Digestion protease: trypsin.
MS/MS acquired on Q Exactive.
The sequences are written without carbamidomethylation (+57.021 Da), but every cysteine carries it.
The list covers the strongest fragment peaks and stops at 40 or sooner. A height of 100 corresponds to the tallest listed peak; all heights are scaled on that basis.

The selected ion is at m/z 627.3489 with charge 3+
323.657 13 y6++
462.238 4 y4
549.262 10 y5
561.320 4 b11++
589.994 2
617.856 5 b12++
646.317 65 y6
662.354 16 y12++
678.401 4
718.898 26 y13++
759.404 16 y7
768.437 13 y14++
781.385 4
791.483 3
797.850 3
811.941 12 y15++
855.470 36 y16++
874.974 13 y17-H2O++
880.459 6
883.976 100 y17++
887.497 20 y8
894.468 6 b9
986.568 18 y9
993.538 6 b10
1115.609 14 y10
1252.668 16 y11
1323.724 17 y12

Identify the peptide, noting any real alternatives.
IGSSVIAHEVKLPSGETR (prob. 0.99)

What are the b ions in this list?
b9, b10, b11 and b12.

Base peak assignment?
m/z: 883.976 | Ion: y17++ | Description: the last 17 residues (GSSVIAHEVKLPSGETR), charge 2+